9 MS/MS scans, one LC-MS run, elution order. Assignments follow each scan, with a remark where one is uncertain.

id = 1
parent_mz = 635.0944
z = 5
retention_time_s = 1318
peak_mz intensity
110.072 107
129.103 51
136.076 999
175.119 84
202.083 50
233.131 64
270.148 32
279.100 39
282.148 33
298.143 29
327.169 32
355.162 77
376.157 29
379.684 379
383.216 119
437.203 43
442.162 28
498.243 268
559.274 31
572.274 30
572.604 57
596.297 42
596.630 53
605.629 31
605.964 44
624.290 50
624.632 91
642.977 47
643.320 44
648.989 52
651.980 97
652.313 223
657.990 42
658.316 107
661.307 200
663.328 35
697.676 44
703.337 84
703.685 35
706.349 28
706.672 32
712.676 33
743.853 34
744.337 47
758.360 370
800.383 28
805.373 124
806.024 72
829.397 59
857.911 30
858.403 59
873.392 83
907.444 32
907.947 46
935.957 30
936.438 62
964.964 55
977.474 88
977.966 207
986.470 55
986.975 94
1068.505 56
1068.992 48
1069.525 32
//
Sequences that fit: {"SNLGLSHHM[Oxidation]FGRD[Dehydrated]HAGVGTYYDPYDAHR": "15%", "SNLGLS[Dehydrated]HHM[Oxidation]FGRDHAGVGTYYDPYDAHR": "10%"}
Same sequence; the site is what is uncertain.
Labelled peaks, taking the likeliest candidate: 136.076: Y immonium, 379.684: y6++, 758.360: y6+, 498.243: y4+, 977.966: b19-H2O++, 661.307: y5+, 805.373: b22+++, 383.216: y3+, 110.072: H immonium, 658.316: b19+++, 986.975: b19++, 624.632: b18+++, 175.119: y1+, 873.392: y7+, 355.162: b4-NH3+, 936.438: b18++, 858.403: b16++, 829.397: b8-NH3+, 572.604: b16+++, 1068.505: b20++, 202.083: b2+, 907.947: b17++, 605.964: b17+++ 13C, 437.203: y7++, 279.100: internal YD, 712.676: b20+++, 605.629: b17+++, 298.143: b3-NH3+, 442.162: internal YYD

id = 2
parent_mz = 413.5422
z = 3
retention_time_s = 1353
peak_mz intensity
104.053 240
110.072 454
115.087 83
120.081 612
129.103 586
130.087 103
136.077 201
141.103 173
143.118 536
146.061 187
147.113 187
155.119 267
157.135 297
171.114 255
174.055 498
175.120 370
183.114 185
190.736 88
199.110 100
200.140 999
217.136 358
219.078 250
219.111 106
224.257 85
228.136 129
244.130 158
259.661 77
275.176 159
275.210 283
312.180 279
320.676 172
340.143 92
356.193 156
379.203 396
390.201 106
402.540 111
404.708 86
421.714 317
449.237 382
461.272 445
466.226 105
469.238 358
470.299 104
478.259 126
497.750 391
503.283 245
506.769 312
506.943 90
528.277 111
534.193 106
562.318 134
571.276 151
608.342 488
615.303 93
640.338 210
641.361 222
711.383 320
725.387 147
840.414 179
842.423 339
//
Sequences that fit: {"PFGPDYLHHR": "99%"}
Specificity: one end was not made by the enzyme
Labelled peaks: 120.081: F immonium, 110.072: H immonium, 497.750: y8++, 449.237: y3+, 175.120: y1+, 217.136: a2+, 469.238: y7++, 312.180: y2+, 136.077: Y immonium, 840.414: y6+, 571.276: y9++, 725.387: y5+, 562.318: y4+

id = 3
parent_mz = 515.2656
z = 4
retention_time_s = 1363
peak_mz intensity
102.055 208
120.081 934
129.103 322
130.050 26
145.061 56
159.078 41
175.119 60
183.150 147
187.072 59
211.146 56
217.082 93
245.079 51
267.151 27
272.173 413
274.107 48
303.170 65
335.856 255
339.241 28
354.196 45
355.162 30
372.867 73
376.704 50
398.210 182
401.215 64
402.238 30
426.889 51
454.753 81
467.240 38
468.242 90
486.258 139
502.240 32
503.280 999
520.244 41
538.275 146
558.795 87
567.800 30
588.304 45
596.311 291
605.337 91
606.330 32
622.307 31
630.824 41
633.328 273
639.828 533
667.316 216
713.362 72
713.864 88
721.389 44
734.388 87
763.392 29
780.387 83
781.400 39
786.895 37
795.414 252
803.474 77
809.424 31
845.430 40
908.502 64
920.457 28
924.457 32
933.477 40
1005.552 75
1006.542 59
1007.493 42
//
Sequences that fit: no confident match

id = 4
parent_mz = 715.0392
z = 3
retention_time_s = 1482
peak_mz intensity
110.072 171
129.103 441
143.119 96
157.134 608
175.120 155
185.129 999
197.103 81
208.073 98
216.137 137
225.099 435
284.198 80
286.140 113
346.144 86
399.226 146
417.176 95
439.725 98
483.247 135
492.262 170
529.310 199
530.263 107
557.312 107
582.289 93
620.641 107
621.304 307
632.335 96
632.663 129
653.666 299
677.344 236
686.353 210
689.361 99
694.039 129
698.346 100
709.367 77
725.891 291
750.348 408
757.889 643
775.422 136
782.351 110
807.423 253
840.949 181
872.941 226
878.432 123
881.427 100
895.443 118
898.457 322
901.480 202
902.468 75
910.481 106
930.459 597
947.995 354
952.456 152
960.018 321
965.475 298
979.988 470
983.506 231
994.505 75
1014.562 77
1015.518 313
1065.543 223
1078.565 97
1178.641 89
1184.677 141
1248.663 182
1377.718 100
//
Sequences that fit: {"IAVDMVHEGLISKEEAIMR picked at isotope +2": "90%"}
Labelled peaks: 185.129: b2+, 157.134: a2+, 1065.543: b10+, 110.072: H immonium, 175.120: y1+, 952.456: b9+, 399.226: b4+, 895.443: b8+, 286.140: internal AVD, 530.263: b5+, 346.144: internal VDM, 284.198: b3+

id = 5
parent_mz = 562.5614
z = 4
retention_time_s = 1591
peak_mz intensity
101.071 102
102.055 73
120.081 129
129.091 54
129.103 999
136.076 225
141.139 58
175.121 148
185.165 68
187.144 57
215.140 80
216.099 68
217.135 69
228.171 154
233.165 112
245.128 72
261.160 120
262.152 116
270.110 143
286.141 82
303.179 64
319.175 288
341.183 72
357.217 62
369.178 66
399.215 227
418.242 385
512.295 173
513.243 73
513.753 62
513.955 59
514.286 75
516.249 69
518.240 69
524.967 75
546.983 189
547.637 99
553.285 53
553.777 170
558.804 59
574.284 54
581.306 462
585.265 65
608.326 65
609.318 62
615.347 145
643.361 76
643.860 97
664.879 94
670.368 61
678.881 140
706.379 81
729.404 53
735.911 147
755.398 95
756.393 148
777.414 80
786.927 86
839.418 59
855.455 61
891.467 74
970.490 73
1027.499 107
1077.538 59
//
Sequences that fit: {"VKELGGKPFLTDANT[Dehydrated]LYVGSR": "85%"}
Labelled peaks: 581.306: y5+, 418.242: y4+, 319.175: y3+, 136.076: Y immonium, 228.171: b2+, 175.121: y1+, 735.911: b14++, 678.881: b13++, 120.081: F immonium, 262.152: y2+, 643.860: b12++ 13C, 643.361: b12++, 891.467: y8+, 102.055: E immonium, 245.128: y2-NH3+, 357.217: b3+, 670.368: b13-NH3++, 1077.538: y10+

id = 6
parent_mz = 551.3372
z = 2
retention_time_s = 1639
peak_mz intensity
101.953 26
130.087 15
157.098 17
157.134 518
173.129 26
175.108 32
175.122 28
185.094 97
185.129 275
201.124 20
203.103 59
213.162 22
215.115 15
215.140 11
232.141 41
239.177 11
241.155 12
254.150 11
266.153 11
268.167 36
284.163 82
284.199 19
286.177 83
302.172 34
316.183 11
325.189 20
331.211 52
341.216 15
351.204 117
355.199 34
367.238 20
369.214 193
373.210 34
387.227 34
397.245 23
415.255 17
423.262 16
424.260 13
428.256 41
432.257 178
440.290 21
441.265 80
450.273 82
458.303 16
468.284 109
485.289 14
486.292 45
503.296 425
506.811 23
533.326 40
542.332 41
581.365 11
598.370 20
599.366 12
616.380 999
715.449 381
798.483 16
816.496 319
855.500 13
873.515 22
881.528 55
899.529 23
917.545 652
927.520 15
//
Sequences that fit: {"RQTVIVSAAR picked at isotope +1": "95%"}
Labelled peaks: 616.380: y6+, 503.296: y5+, 715.449: y7+, 816.496: y8+, 428.256: b8++, 175.122: y1+, 598.370: b5+, 798.483: y8-H2O+, 485.289: b4+, 855.500: b8+

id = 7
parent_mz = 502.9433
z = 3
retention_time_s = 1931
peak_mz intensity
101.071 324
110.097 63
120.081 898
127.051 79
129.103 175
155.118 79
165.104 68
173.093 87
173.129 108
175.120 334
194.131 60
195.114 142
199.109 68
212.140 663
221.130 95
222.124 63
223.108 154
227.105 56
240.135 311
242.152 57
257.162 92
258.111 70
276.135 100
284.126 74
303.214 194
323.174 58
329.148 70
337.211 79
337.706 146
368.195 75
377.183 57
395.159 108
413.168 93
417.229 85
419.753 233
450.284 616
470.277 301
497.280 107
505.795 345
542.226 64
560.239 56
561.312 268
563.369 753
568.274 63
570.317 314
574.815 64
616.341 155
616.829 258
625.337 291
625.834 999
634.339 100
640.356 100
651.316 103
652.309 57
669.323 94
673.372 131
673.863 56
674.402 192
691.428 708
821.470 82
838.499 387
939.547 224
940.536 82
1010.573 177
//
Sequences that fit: {"GS[Dehydrated]LQEATFQLFKR": "80%", "GSLQE[Dehydrated]ATFQLFKR": "5%"}
Same sequence; the site is what is uncertain.
Labelled peaks, taking the likeliest candidate: 625.834: y10-NH3++, 120.081: F immonium, 563.369: y4+, 691.428: y5+, 212.140: a3+, 450.284: y3+, 838.499: y6+, 505.795: y8++, 175.120: y1+, 101.071: Q immonium, 570.317: y9++, 240.135: b3+, 470.277: y7++, 625.337: y10-H2O++, 561.312: y9-H2O++, 419.753: y6++, 939.547: y7+, 303.214: y2+, 674.402: y5-NH3+, 1010.573: y8+, 337.706: y5-NH3++, 497.280: y8-NH3++, 651.316: b7-H2O+, 634.339: y10++, 276.135: internal FQ, 669.323: b7+, 173.093: internal AT, 821.470: y6-NH3+, 127.051: b2+, 368.195: b4+, 258.111: internal QE, 329.148: internal QEA, 568.274: b6+, 222.124: b3-H2O+, 242.152: internal LQ, 377.183: internal TFQ

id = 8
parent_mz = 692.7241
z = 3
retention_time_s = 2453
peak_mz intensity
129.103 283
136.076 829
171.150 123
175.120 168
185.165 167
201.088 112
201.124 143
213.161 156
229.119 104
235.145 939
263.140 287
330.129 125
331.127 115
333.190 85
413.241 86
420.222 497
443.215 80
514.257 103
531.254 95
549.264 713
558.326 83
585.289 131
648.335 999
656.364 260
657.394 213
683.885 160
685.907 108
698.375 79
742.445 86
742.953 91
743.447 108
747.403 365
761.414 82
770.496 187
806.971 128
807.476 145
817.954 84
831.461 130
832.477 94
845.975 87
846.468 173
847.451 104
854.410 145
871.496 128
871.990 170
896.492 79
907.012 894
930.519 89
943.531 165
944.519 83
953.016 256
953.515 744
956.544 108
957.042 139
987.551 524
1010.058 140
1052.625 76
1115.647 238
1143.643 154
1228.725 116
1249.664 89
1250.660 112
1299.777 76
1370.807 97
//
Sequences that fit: {"YVAEEIAALKGVTLEELAR picked at isotope +1": "99%"}
Labelled peaks: 235.145: a2+, 907.012: y17++, 136.076: Y immonium, 987.551: y9+, 263.140: b2+, 1115.647: y10+, 871.990: y16++ 13C, 175.120: y1+, 807.476: y15++ 13C, 957.042: y18++ 13C, 831.461: y7+, 871.496: y16++, 806.971: y15++, 330.129: internal AEE, 1228.725: y11+, 685.907: y13++, 956.544: y18++, 1370.807: y13+, 742.953: y14++ 13C, 742.445: y14++, 558.326: y10++, 443.215: internal AEEI, 1299.777: y12+

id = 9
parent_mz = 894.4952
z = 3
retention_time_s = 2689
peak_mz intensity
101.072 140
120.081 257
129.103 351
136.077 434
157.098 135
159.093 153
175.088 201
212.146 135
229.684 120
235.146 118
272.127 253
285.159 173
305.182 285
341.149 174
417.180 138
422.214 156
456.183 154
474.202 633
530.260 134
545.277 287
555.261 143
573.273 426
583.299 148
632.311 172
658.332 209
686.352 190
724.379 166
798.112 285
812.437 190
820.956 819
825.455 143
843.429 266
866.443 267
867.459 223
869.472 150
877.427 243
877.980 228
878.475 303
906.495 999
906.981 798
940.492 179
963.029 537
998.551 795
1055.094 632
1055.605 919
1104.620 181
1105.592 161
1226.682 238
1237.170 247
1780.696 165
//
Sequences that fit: {"VGEWVIAIGNPFGLDHTVTVGVISAK picked at isotope +2": "90%"}
Labelled peaks: 906.495: y18++, 1055.605: y21++ 13C, 820.956: y16++, 998.551: y20++, 1055.094: y21++, 963.029: y19++, 129.103: a2+, 878.475: y17++ 13C, 305.182: y3+, 120.081: F immonium, 1226.682: y12+, 877.980: y17++, 812.437: y16-NH3++, 1104.620: y22++, 285.159: internal IGN, 159.093: W immonium, 869.472: y17-NH3++, 157.098: b2+, 530.260: internal PFGLD

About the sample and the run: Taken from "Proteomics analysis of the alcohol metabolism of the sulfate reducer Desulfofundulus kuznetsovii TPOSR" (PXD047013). Species: Desulfofundulus sp. TPOSR. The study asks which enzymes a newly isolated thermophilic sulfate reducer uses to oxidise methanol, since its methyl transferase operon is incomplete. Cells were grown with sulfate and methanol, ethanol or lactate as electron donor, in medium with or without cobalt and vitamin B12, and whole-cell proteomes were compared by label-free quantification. The sample: strain: TPOSR (DSM 110707); genome: GCF_011393055.1; material: cells; treatment: lactate (20 mM) as electron donor; time: mid-exponential phase. Digestion enzyme: trypsin. Acquired on Orbitrap Exploris 480 with HCD.